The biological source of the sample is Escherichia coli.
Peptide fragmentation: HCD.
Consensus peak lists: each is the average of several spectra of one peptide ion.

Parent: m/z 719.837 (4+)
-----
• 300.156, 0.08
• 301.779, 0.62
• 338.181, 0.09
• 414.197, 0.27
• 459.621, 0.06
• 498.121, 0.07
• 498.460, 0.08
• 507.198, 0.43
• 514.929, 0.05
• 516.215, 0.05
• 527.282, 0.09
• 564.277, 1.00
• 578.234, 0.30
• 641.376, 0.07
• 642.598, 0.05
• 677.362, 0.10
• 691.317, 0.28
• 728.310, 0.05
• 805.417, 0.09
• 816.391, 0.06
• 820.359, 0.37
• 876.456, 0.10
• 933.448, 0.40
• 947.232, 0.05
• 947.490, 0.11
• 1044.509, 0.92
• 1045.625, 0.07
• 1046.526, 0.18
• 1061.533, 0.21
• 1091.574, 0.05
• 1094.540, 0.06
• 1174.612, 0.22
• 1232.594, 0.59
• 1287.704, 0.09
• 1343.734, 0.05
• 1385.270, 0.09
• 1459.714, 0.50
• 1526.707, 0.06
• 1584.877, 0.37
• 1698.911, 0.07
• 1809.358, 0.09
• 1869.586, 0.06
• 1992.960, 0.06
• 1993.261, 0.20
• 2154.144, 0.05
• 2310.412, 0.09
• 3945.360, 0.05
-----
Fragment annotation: 338.181: y2 +YR, 564.277: y4 +PE, 677.362: y5 +I, 805.417: y6 +Q, 876.456: y7 +A, 947.490: y8 +A, 1061.533: y9 +N, 1174.612: y10 +L, 1287.704: y11 +I, 1584.877: y14 +PSL, 1698.911: y15 +N, 816.391: b7, 1044.509: y9-17
Peptide call: LYQPQDAT[+79.9663]T[+79.9663]NPSLILNAAQIPEYR
Confidence: 0.50
Lower-ranked matches: LYQPQDATT[+79.9663]NPS[+79.9663]LILNAAQIPEYR (prob. 0.20); LYQPQDAT[+79.9663]TNPS[+79.9663]LILNAAQIPEYR (prob. 0.15); LY[+79.9663]QPQDAT[+79.9663]TNPSLILNAAQIPEYR (prob. 0.10)
The peaks do not settle the modification site.
Species: Escherichia coli